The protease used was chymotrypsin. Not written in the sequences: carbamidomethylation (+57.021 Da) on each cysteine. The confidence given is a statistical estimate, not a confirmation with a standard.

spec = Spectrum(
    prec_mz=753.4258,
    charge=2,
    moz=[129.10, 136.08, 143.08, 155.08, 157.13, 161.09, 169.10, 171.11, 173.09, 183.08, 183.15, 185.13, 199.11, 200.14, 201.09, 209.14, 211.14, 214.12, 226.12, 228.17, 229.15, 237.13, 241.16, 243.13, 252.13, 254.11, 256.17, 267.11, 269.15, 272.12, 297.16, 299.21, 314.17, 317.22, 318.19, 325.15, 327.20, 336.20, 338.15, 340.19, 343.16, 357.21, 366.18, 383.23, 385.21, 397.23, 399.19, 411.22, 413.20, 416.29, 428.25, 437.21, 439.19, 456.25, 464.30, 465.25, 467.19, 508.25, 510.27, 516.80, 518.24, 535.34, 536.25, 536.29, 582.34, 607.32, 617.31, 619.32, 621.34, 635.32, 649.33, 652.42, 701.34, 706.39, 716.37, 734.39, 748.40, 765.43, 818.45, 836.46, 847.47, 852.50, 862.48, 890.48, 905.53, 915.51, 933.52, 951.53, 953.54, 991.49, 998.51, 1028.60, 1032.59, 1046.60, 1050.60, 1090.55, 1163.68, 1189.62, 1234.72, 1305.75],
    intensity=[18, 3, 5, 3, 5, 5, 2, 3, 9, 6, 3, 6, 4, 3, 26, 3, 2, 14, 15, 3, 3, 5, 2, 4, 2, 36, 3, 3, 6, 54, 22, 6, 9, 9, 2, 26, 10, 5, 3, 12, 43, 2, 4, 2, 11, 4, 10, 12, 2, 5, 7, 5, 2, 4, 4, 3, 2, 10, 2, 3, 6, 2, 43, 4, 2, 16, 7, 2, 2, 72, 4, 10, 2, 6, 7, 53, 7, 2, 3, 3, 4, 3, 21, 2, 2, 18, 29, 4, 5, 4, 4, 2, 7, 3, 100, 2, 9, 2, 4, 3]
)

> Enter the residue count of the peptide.
Residue count: 15.

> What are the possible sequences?
- EAAALPTAEHVVKAV | 90%

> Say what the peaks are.
1050.60,y10
635.32,internal PTAEHV
272.12,b3
343.16,b4
536.25,internal PTAEH
254.11,b3-H2O
201.09,b2
325.15,b4-H2O
214.12,internal AAA
327.20,internal AAAL
652.42,y6
399.19,internal PTAE
173.09,a2
317.22,y3
1163.68,y11
1032.59,y10-H2O
428.25,a5
299.21,y3-H2O
183.08,b2-H2O
336.20,internal HVV
953.54,y9
416.29,y4
437.21,internal AEHV
366.18,internal EHV
464.30,internal HVVK
456.25,b5
1234.72,y12
991.49,b10
338.15,internal AEH
852.50,y8
465.25,internal EHVV
256.17,internal AAL
1305.75,y13
516.80,y10-H2O^2
171.11,y2-H2O
1189.62,b12
1090.55,b11
582.34,y11^2
383.23,internal ALPT
439.19,internal TAEH

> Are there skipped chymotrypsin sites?
The peptide contains none.